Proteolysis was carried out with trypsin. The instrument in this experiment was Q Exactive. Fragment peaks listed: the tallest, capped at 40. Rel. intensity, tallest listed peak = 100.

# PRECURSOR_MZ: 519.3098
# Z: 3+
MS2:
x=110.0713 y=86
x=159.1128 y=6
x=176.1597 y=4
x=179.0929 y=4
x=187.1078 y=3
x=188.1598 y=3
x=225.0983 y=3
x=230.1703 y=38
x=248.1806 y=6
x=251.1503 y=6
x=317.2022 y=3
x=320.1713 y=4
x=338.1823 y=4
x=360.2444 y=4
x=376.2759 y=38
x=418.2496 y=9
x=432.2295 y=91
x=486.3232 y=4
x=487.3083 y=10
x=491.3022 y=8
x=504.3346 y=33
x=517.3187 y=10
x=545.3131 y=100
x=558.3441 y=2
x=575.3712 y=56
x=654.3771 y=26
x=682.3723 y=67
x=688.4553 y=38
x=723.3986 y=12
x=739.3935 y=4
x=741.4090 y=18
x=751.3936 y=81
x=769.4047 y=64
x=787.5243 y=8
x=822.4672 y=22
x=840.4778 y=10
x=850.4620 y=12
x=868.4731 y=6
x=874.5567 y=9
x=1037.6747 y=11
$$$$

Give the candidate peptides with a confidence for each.
[TMT6plex]-SDLHSVLAQK[TMT6plex]
Est. probability: 99%

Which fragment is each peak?
y1 376.2759
y2 504.3346
y3 575.3712
y4 688.4553
y5 787.5243
y6 874.5567
b1 317.2022
b2 432.2295
b3 545.3131
b4 682.3723
b5 769.4047
b6 868.4731
y2-H2O 486.3232
y2-NH3 487.3083
y3-NH3 558.3441
b5-H2O 751.3936
b6-H2O 850.4620
a3 517.3187
a4 654.3771
a5 741.4090
a6 840.4778
SV-CO internal 159.1128
SV internal 187.1078
HS internal 225.0983
LH internal 251.1503
LHS-H2O internal 320.1713
LHS internal 338.1823
immonium H 110.0713
intact tag 230.1703

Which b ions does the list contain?
b1, b2, b3, b4, b5 and b6.

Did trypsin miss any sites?
Zero.

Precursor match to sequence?
The error is -3.8 ppm, given a calculated m/z of 519.3118.

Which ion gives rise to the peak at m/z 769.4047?
The peak at m/z 769.4047 comes from b5, that is, the first 5 residues (SDLHS), charge 1+.